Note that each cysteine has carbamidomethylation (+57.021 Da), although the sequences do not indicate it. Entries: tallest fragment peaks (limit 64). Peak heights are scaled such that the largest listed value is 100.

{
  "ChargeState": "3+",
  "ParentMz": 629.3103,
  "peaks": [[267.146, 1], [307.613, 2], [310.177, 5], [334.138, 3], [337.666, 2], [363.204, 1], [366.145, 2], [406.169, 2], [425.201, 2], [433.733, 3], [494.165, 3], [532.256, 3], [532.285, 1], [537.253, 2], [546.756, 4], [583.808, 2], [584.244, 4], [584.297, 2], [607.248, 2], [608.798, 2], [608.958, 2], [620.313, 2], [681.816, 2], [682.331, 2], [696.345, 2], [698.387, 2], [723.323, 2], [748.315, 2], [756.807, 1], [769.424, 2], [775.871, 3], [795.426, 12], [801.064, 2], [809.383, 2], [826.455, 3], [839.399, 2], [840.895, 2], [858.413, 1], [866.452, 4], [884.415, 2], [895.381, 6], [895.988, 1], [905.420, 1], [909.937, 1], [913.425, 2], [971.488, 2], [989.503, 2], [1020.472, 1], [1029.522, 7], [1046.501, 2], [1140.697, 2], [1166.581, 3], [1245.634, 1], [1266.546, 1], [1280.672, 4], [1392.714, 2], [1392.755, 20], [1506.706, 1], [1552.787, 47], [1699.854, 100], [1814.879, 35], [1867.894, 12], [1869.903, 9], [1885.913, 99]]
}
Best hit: ADFCIIHYAGK[hydroxyisobutyryl]VDYK [85%]
Modified residues: hydroxyisobutyrylation on K11
Error: +0.6 ppm
Share of listed intensity explained: 76%
Residues the ladder does not order: G10-K11, Y14-K15
Matched peaks:
- y13, 1699.854
- parent, 1885.913
- y12, 1552.787
- y14, 1814.879
- y11, 1392.755
- y6, 795.426
- y8, 1029.522
- y2, 310.177
- y7, 866.452
- b4, 494.165
- y7++, 433.733
- y9, 1166.581
- b3, 334.138
- b9-H2O++, 537.253
- y3, 425.201
- b5, 607.248
- b11++, 681.816
- b7-H2O, 839.399
- b8, 1020.472

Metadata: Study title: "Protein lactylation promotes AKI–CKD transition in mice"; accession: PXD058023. Biological source: Mus musculus. Recorded for this sample: material: kidney. Cleaved with trypsin. Instrument of acquisition: timsTOF Pro. Where isotope peaks gave a fragment's charge, it was converted to its singly charged m/z.